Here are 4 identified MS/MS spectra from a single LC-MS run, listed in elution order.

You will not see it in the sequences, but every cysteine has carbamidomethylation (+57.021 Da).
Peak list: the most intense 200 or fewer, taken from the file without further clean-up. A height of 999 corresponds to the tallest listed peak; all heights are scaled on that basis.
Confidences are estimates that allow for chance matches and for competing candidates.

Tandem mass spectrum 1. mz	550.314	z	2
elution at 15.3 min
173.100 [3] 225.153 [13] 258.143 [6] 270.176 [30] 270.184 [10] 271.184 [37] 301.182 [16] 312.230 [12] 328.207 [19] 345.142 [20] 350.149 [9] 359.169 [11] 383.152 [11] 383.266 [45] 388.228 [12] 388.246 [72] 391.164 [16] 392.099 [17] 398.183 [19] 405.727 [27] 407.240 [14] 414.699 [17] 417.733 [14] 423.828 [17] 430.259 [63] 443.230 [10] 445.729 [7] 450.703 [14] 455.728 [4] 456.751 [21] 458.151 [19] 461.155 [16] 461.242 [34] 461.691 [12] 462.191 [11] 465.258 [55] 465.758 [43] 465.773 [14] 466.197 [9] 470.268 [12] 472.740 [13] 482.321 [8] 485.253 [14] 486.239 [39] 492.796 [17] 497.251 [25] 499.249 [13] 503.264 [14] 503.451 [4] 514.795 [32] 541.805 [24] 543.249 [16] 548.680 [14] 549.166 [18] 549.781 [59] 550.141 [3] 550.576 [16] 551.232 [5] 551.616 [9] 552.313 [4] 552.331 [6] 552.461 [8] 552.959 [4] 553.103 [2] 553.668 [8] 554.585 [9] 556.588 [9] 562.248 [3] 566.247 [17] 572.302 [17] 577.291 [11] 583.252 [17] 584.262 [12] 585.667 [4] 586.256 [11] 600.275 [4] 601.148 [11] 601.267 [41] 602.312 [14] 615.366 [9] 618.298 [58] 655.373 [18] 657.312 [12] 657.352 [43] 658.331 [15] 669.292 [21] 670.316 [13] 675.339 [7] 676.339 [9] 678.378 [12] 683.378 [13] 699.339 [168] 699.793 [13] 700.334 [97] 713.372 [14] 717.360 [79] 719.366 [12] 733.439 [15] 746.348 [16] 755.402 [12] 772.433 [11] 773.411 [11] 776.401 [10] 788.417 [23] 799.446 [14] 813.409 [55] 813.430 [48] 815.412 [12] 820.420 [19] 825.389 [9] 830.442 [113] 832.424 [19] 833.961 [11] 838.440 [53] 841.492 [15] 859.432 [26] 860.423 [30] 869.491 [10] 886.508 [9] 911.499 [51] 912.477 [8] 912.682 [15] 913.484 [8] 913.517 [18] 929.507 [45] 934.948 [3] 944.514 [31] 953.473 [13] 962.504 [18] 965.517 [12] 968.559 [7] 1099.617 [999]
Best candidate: AVVIVDDRGR
How sure: 99%
Close rivals: none
Chemical formula: C46H82N16O15
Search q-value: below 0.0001
Neutral mass: 1098.613 Da
Annotated peaks:
270.184 b3
312.230 internal VVI
383.266 b4
388.246 y3
456.751 y8-NH3++
465.258 y8++
465.758 y8++ iso1
485.253 y4-H2O
486.239 y4-NH3
503.264 y4
514.795 y9++
541.805 prec-NH3++
600.275 y5-H2O
601.267 y5-NH3
618.298 y5
699.339 y6-H2O
717.360 y6
813.430 y7-NH3
830.442 y7
911.499 y8-H2O
912.477 y8-NH3
913.484 y8-NH3 iso1
929.507 y8
1099.617 prec
Probably co-isolated: M[Oxidation]LHVGDPSVK [z=2] - b3 398.183, b4 497.251, y6 602.312, y8 838.440

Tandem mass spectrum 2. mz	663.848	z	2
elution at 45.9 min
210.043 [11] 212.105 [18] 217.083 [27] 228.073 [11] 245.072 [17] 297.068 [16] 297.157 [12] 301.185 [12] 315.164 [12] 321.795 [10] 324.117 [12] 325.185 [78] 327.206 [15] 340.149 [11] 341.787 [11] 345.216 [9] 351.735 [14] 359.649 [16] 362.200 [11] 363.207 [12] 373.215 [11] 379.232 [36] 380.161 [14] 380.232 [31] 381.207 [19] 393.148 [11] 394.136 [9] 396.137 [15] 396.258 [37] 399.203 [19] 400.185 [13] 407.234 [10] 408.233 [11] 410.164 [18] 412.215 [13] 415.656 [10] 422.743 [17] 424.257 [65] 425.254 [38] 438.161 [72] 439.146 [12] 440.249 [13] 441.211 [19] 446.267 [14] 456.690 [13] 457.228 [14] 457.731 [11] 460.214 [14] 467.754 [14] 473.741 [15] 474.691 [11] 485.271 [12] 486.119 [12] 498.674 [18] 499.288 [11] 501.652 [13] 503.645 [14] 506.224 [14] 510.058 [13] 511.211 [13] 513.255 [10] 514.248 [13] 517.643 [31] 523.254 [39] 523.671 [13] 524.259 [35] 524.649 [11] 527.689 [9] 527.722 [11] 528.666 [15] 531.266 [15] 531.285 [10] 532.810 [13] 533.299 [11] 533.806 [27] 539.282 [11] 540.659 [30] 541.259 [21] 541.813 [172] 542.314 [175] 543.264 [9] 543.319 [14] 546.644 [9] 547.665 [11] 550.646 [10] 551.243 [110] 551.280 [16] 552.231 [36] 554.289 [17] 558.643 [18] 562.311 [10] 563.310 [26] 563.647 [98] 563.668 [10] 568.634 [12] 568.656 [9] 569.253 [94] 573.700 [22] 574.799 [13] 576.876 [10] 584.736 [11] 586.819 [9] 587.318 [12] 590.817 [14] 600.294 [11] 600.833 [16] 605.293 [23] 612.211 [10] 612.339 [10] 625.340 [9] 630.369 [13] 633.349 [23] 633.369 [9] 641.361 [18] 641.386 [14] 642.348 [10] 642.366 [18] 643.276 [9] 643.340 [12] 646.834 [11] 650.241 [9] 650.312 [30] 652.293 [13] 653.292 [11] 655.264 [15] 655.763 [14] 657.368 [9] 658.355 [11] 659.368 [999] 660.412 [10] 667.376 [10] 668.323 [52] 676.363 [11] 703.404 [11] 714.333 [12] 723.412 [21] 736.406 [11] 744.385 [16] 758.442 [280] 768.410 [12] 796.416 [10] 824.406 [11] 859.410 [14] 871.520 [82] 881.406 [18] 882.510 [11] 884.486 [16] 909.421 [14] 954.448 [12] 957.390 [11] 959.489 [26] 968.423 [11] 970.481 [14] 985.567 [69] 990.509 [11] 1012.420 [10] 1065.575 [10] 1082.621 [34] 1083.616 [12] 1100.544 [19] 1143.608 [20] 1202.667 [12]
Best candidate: EDPNLVPSITNK
How sure: 90%
Close rivals: none
Chemical formula: C57H95N15O21
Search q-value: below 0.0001
Neutral mass: 1325.681 Da
Annotated peaks:
217.083 a2
245.072 b2
324.117 b3-H2O
325.185 internal PNL
362.200 y3
424.257 internal PNLV
438.161 b4-H2O
439.146 b4-NH3
532.810 y10-H2O++
533.299 y10-NH3++
541.259 a5
541.813 y10++
542.314 y10++ iso1
551.243 b5-H2O
552.231 b5-NH3
562.311 y5
569.253 b5
590.817 y11-NH3++
641.361 y6-H2O
642.348 y6-NH3
650.312 b6-H2O
659.368 y6
668.323 b6
758.442 y7
871.520 y8
985.567 y9
1065.575 y10-NH3
1082.621 y10
1083.616 y10 iso1

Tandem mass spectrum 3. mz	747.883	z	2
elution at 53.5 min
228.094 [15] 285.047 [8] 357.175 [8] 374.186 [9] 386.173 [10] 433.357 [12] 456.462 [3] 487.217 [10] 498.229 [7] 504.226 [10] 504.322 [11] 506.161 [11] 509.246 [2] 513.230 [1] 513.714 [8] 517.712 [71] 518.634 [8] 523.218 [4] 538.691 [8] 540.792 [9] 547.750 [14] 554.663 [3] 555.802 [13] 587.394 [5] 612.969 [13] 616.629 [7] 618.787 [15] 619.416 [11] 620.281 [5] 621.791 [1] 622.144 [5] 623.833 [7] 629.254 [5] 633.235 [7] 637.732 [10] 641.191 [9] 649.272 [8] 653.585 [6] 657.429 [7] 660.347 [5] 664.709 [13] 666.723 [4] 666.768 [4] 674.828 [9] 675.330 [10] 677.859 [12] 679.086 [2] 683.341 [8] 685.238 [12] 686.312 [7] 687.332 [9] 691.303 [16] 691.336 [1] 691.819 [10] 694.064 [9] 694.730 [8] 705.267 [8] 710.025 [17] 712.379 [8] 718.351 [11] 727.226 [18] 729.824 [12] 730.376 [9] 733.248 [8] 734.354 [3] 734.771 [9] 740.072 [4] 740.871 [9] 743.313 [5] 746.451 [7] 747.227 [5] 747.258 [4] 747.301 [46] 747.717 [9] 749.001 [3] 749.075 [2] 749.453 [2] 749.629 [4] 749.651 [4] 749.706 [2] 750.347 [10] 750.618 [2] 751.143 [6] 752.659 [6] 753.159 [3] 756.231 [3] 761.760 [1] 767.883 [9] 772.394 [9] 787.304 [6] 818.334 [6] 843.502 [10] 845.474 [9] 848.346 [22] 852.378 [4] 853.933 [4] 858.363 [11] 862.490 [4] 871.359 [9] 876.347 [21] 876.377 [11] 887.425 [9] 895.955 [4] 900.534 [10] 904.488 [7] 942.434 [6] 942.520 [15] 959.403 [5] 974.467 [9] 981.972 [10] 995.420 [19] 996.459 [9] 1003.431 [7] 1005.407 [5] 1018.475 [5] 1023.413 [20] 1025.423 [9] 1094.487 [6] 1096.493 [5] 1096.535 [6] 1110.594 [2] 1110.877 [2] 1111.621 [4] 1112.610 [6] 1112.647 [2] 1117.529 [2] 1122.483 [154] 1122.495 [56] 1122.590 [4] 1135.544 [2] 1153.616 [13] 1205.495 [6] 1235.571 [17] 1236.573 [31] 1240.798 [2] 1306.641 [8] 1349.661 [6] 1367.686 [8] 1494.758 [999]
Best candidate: RTDMENEFVIIK
How sure: 90%
Close rivals: none
Chemical formula: C65H107N17O21S
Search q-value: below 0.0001
Neutral mass: 1493.751 Da
Annotated peaks:
504.226 b4
619.416 y5
674.828 b11++
675.330 b11++ iso1
845.474 y7-NH3
862.490 y7
876.347 b7
995.420 a8
1005.407 b8-H2O
1023.413 b8
1094.487 a9
1122.483 b9
1122.590 y9
1235.571 b10
1494.758 prec

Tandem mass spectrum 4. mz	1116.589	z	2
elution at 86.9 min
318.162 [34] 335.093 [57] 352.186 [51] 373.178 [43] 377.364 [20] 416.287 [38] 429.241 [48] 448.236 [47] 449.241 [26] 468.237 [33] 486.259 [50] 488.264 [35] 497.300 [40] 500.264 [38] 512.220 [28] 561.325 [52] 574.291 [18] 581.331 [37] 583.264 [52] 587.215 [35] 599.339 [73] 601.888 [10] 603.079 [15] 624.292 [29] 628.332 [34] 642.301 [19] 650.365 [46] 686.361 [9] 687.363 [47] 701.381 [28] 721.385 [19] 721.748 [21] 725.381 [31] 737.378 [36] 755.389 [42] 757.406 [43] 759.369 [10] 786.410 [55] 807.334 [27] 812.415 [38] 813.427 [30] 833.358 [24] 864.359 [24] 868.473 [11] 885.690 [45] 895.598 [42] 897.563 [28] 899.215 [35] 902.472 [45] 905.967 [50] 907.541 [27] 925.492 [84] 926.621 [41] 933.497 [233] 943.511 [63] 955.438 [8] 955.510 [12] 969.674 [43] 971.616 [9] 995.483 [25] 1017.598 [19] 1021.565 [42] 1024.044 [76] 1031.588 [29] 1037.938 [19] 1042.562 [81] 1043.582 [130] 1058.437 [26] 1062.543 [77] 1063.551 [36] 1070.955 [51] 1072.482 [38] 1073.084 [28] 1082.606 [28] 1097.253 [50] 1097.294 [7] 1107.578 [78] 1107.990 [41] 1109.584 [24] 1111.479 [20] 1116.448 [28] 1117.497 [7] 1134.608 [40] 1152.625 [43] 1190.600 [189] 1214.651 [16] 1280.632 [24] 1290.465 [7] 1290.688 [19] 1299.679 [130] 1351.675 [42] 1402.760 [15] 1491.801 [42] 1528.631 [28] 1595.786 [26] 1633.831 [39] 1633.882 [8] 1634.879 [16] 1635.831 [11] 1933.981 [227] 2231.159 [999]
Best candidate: SVIEGLSGSLVQEPFQLATEK
How sure: 99%
Close rivals: none
Chemical formula: C99H162N24O34
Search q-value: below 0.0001
Neutral mass: 2231.163 Da
Annotated peaks:
429.241 b4
448.236 y4
449.241 y4 iso1
468.237 b5-H2O
486.259 b5
561.325 y5
581.331 b6-H2O
599.339 b6
686.361 b7
725.381 b8-H2O
812.415 b9-H2O
902.472 y17++
925.492 b10-H2O
933.497 y8
943.511 b10
1042.562 b11
1062.543 y9
1063.551 y9 iso1
1073.084 y20++
1107.578 prec-H2O++
1152.625 b12-H2O
1190.600 y10
1299.679 b13
1402.760 y12
1633.831 y15

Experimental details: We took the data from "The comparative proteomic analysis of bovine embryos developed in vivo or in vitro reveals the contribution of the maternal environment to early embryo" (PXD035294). Derived from Bos taurus. The study compares the proteome of bovine embryos developed in vivo (recovered from superovulated, inseminated donors) with embryos produced in vitro, to assess the maternal contribution to early development. Pools of 4 grade-1 embryos at five stages (4-6 cell, 8-12 cell, morula, compact morula, blastocyst) were analysed by label-free quantitative nanoLC-MS/MS, with 3-4 pools per origin and stage. The sample: material: pool of 4 embryos; time: blastocyst. The proteins had been digested by trypsin. Data acquired on timsTOF.